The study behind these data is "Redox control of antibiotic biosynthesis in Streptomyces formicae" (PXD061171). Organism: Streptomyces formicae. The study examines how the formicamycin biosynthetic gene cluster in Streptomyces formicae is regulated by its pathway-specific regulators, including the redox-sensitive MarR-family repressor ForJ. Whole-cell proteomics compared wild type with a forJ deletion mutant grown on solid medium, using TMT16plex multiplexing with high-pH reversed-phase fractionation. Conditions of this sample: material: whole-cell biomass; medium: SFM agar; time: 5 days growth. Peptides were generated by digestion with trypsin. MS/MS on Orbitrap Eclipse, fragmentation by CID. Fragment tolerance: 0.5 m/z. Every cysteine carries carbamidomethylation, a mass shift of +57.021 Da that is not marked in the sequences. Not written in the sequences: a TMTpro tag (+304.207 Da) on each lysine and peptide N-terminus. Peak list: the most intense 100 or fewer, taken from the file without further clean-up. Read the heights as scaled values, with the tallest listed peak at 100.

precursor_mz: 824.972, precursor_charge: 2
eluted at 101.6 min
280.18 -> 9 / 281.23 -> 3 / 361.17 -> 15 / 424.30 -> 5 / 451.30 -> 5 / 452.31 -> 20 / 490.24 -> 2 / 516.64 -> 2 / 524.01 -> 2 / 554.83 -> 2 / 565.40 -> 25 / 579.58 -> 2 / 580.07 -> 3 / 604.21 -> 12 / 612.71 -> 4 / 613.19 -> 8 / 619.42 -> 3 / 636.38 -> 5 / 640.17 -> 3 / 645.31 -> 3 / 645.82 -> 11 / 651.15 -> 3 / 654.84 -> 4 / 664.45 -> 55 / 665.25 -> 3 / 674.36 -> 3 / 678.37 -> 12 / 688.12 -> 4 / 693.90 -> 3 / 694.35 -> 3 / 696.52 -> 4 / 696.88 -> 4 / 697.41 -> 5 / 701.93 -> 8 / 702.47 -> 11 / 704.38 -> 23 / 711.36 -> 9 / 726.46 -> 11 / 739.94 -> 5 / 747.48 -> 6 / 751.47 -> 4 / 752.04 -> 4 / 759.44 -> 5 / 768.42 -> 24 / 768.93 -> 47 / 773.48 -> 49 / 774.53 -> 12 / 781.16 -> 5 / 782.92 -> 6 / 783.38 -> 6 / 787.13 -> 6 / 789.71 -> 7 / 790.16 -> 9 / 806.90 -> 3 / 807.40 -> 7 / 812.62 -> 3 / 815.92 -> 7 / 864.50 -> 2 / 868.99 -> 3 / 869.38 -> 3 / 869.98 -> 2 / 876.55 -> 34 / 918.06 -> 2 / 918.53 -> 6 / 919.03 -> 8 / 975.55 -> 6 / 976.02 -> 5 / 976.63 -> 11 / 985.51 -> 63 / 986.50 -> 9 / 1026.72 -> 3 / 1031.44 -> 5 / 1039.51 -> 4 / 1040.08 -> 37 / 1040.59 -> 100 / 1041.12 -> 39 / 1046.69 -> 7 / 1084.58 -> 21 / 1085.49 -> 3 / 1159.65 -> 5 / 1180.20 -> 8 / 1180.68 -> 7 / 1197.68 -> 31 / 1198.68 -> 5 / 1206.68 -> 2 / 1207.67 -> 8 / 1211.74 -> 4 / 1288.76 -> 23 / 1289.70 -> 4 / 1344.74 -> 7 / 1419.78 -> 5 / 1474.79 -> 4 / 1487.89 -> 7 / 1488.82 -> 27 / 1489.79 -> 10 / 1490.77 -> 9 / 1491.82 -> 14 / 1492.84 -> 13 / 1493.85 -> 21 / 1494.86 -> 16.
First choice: FLVPDVALEWR (0.99)
Monoisotopic mass: 1647.9309 Da
Explained intensity: 37%
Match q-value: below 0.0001
Protein match: Siderophore biosynthesis non-ribosomal peptide synthetase modules, Bacillibactin synthetase component F (KY5_0912, A0A291Q2E3)
Protein positions: 79-89
Taxon: Streptomyces formicae
Precursor neutral mass: 1647.929 Da
Residues whose order the peaks leave open: P4-D5
Ions assigned: 361.17: y2 +WR, 490.24: y3 +E, 674.36: y5 +AL, 773.48: y6 +V, 985.51: y8 +PD, 1084.58: y9 +V, 1197.68: y10 +L, 452.31: b1 +F, 565.40: b2 +L, 664.45: b3 +V, 876.55: b5 +PD, 975.55: b6 +V, 1046.69: b7 +A, 1159.65: b8 +L, 1288.76: b9 +E, 1474.79: b10 +W, 1180.68: y10-NH3, 424.30: a1, 636.38: a3, 774.53: y6 isotope, 986.50: y8 isotope, 1085.49: y9 isotope, 1198.68: y10 isotope, 1289.70: b9 isotope